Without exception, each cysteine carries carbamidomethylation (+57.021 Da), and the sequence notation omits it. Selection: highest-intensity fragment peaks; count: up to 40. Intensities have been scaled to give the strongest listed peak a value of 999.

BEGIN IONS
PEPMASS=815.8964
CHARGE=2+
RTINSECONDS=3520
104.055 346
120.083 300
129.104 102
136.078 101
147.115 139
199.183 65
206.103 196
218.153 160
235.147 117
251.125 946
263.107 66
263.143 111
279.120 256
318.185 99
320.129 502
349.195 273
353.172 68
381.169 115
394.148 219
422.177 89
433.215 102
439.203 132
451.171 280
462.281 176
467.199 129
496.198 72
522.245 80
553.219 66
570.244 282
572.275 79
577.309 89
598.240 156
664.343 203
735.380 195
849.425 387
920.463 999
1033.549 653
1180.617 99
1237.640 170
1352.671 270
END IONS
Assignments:
  147.115 y1
  218.153 y2
  349.195 y3
  462.281 y4
  577.309 y5
  664.343 y6
  735.380 y7
  849.425 y8
  920.463 y9
  1033.549 y10
  1180.617 y11
  1237.640 y12
  1352.671 y13
  279.120 b2
  394.148 b3
  451.171 b4
  598.240 b5
  129.104 y1-H2O
  251.125 a2
  570.244 a5
  263.107 internal FD
  318.185 internal GFI
  320.129 internal FDG
  433.215 internal DGFI
  467.199 internal FDGF
  104.055 imm(M)
  120.083 imm(F)
Proposed sequence: MFDGFIANASDIMAK
Conf.: 99%
Modified residues: none
Elemental formula: C72H111N17O22S2
Precursor mass error: +15.4 ppm
Taxon: Brochothrix thermosphacta
Measured neutral mass: 1629.778 Da

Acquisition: Experimental condition: material: bacterial cells; medium: meat simulation medium; time: exponential growth phase. Protease for the digest: trypsin. Fragmentation by HCD; spectra measured on Q Exactive HF-X.